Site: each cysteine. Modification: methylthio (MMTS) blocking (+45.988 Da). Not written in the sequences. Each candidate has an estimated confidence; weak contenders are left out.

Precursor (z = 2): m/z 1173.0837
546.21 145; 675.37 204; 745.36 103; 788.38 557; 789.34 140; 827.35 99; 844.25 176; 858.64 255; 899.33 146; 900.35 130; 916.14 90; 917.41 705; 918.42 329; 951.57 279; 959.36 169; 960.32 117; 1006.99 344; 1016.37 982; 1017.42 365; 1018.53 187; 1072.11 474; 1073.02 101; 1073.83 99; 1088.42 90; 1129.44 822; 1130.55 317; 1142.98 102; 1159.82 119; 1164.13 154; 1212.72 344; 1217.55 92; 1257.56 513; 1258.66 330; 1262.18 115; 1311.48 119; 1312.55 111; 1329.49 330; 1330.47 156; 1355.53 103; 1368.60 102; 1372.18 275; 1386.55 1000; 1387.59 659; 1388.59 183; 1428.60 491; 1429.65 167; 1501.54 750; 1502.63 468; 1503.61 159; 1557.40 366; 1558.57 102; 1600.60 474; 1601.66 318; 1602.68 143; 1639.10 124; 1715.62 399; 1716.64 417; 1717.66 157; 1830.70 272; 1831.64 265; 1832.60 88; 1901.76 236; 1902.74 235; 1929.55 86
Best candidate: AMLQADDVDEKIVELEEELR
Probability: 99%
Monoisotopic mass: 2344.1468 Da
Bond coverage: 14 of 19
Protein: Tropomyosin (BEMITA_LOCUS3840, A0A9P0CE00)
Observed mass: 2344.153 Da
Ion assignments: 546.21: y4 | 675.37: y5 | 788.38: y6 | 917.41: y7 | 1016.37: y8 | 1129.44: y9 | 1257.56: y10 | 1386.55: y11 | 1501.54: y12 | 1600.60: y13 | 1715.62: y14 | 858.64: y14(2+) | 1830.70: y15 | 916.14: y15(2+) | 1901.76: y16 | 951.57: y16(2+) | 1072.11: y18(2+) | 745.36: b7 | 844.25: b8 | 959.36: b9 | 1088.42: b10 | 1329.49: b12 | 1428.60: b13 | 1557.40: b14 | 899.33: y7-H2O | 1368.60: y11-H2O | 827.35: b8-NH3 | 1311.48: b12-H2O | 1164.13: parent-H2O(2+) | 789.34: y6 M+1 | 918.42: y7 M+1 | 960.32: b9 M+1 | 1017.42: y8 M+1 | 1130.55: y9 M+1 | 1258.66: y10 M+1 | 1330.47: b12 M+1 | 1387.59: y11 M+1 | 1429.65: b13 M+1 | 1502.63: y12 M+1 | 1558.57: b14 M+1 | 1601.66: y13 M+1 | 1716.64: y14 M+1 | 1831.64: y15 M+1 | 1902.74: y16 M+1

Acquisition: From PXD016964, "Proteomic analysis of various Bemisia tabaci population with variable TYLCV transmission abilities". The sample material stems from Bemisia tabaci. Experimental condition: material: whole adult insects; medium: cotton seedlings. Protein cleavage by trypsin. Tandem mass spectra were obtained on LTQ Orbitrap Velos. Fragment masses are of low resolution, good to about 0.5 m/z.